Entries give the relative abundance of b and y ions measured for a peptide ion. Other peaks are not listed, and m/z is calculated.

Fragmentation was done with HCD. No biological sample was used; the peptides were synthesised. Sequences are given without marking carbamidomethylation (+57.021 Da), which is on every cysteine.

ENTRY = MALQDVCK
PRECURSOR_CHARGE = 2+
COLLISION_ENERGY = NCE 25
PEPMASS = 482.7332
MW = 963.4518
# | peak_mz | abundance | Ion
---: | ---: | ---: | ---:
1 | 147.113 | 60 | y1
2 | 203.085 | 680 | b2
3 | 307.143 | 160 | y2
4 | 316.169 | 150 | b3
5 | 325.152 | 20 | y5^2
6 | 381.694 | 360 | y6^2
7 | 406.212 | 100 | y3
8 | 417.213 | 40 | y7^2
9 | 444.228 | 20 | b4
10 | 521.239 | 300 | y4
11 | 559.254 | 20 | b5
12 | 649.297 | 520 | y5
13 | 658.323 | 10 | b6
14 | 762.381 | 1000 | y6
15 | 818.354 | 10 | b7
16 | 833.419 | 730 | y7
$$$$

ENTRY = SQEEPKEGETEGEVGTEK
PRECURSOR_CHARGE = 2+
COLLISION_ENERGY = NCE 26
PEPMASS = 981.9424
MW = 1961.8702
# | peak_mz | abundance | Ion
---: | ---: | ---: | ---:
1 | 147.113 | 60 | y1
2 | 216.098 | 150 | b2
3 | 345.140 | 150 | b3
4 | 377.203 | 50 | y3
5 | 434.225 | 310 | y4
6 | 474.183 | 370 | b4
7 | 533.293 | 320 | y5
8 | 719.357 | 200 | y7
9 | 745.354 | 1000 | y14^2
10 | 809.876 | 240 | y15^2
11 | 828.373 | 230 | b7
12 | 874.397 | 230 | y16^2
13 | 908.890 | 60 | b17^2
14 | 949.447 | 80 | y9
15 | 1014.437 | 70 | b9
16 | 1135.511 | 270 | y11
17 | 1244.528 | 80 | b11
18 | 1264.554 | 70 | y12
19 | 1430.592 | 150 | b13
20 | 1489.702 | 410 | y14
21 | 1529.660 | 90 | b14
$$$$

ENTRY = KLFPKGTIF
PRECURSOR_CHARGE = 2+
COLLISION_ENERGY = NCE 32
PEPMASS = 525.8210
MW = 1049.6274
# | peak_mz | abundance | Ion
---: | ---: | ---: | ---:
1 | 166.086 | 500 | y1
2 | 242.186 | 180 | b2
3 | 279.170 | 128 | y2
4 | 283.171 | 26 | y5^2
5 | 386.739 | 51 | b7^2
6 | 389.255 | 346 | b3
7 | 443.281 | 51 | b8^2
8 | 486.307 | 51 | b4
9 | 565.334 | 167 | y5
10 | 614.402 | 90 | b5
11 | 662.387 | 1000 | y6
12 | 671.424 | 51 | b6
13 | 772.472 | 244 | b7
14 | 809.456 | 974 | y7
15 | 885.556 | 218 | b8
16 | 922.540 | 282 | y8
$$$$

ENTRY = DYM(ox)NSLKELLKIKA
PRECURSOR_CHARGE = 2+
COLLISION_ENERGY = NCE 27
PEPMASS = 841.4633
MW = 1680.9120
# | peak_mz | abundance | Ion
---: | ---: | ---: | ---:
1 | 218.150 | 750 | y2
2 | 279.098 | 60 | b2
3 | 331.234 | 330 | y3
4 | 426.133 | 90 | b3
5 | 459.329 | 190 | y4
6 | 572.413 | 80 | y5
7 | 627.208 | 80 | b5
8 | 628.900 | 30 | y11^2
9 | 685.497 | 60 | y6
10 | 702.418 | 110 | y12^2
11 | 732.892 | 470 | b12^2
12 | 740.292 | 50 | b6
13 | 783.950 | 290 | y13^2
14 | 796.939 | 1000 | b13^2
15 | 814.540 | 90 | y7
16 | 942.635 | 130 | y8
17 | 997.430 | 80 | b8
18 | 1110.514 | 150 | b9
19 | 1223.598 | 200 | b10
20 | 1351.693 | 100 | b11
21 | 1464.777 | 70 | b12
$$$$

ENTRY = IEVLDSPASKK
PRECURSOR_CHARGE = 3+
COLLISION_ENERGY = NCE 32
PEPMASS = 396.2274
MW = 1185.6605
# | peak_mz | abundance | Ion
---: | ---: | ---: | ---:
1 | 147.113 | 170 | y1
2 | 243.134 | 950 | b2
3 | 265.668 | 410 | y5^2
4 | 275.208 | 200 | y2
5 | 309.184 | 130 | y6^2
6 | 342.202 | 270 | b3
7 | 362.240 | 400 | y3
8 | 366.698 | 40 | y7^2
9 | 423.240 | 140 | y8^2
10 | 433.277 | 450 | y4
11 | 455.286 | 40 | b4
12 | 472.774 | 40 | y9^2
13 | 530.330 | 870 | y5
14 | 537.295 | 10 | y10^2
15 | 570.313 | 40 | b5
16 | 617.362 | 690 | y6
17 | 657.345 | 10 | b6
18 | 732.389 | 1000 | y7
19 | 845.473 | 530 | y8
$$$$

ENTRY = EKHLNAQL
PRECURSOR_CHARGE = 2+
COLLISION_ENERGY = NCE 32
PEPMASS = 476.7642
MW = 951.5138
# | peak_mz | abundance | Ion
---: | ---: | ---: | ---:
1 | 132.102 | 1000 | y1
2 | 258.145 | 174 | b2
3 | 260.160 | 279 | y2
4 | 311.669 | 93 | b5^2
5 | 347.188 | 523 | b6^2
6 | 395.204 | 256 | b3
7 | 411.217 | 221 | b7^2
8 | 445.241 | 163 | y4
9 | 508.288 | 477 | b4
10 | 622.331 | 291 | b5
11 | 693.368 | 616 | b6
12 | 695.383 | 105 | y6
13 | 821.426 | 407 | b7
$$$$

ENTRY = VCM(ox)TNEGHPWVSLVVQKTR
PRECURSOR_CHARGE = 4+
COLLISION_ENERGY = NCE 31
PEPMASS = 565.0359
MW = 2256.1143
# | peak_mz | abundance | Ion
---: | ---: | ---: | ---:
1 | 175.119 | 143 | y1
2 | 202.634 | 36 | y3^2
3 | 260.106 | 482 | b2
4 | 276.167 | 143 | y2
5 | 316.198 | 303 | y5^2
6 | 365.732 | 143 | y6^2
7 | 404.262 | 322 | y3
8 | 407.142 | 54 | b3
9 | 438.263 | 322 | y11^3
10 | 465.790 | 89 | y8^2
11 | 473.181 | 71 | b8^2
12 | 502.956 | 107 | y13^3
13 | 515.324 | 125 | y9^2
14 | 532.320 | 804 | y4
15 | 583.985 | 125 | y15^3
16 | 608.364 | 107 | y10^2
17 | 614.747 | 125 | b10^2
18 | 617.667 | 339 | y16^3
19 | 631.389 | 768 | y5
20 | 656.890 | 1000 | y11^2
21 | 664.282 | 54 | b11^2
22 | 666.679 | 447 | y17^3
23 | 707.798 | 125 | b12^2
24 | 720.023 | 464 | y18^3
25 | 730.457 | 339 | y6
26 | 753.931 | 161 | y13^2
27 | 764.340 | 71 | b13^2
28 | 818.452 | 196 | y14^2
29 | 843.541 | 89 | y7
30 | 875.473 | 196 | y15^2
31 | 925.997 | 268 | y16^2
32 | 930.573 | 428 | y8
33 | 945.355 | 54 | b8
34 | 1029.641 | 196 | y9
35 | 1312.774 | 107 | y11
$$$$

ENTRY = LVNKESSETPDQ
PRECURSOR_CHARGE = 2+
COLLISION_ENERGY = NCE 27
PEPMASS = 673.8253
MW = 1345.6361
# | peak_mz | abundance | Ion
---: | ---: | ---: | ---:
1 | 147.076 | 190 | y1
2 | 213.160 | 80 | b2
3 | 262.103 | 90 | y2
4 | 327.203 | 30 | b3
5 | 359.156 | 1000 | y3
6 | 455.298 | 20 | b4
7 | 460.204 | 210 | y4
8 | 494.751 | 20 | b9^2
9 | 584.340 | 50 | b5
10 | 600.791 | 10 | b11^2
11 | 671.372 | 70 | b6
12 | 676.278 | 30 | y6
13 | 763.310 | 10 | y7
14 | 887.447 | 130 | b8
15 | 988.495 | 420 | b9
16 | 1020.448 | 20 | y9
17 | 1134.491 | 140 | y10
18 | 1200.574 | 90 | b11
19 | 1233.559 | 10 | y11
$$$$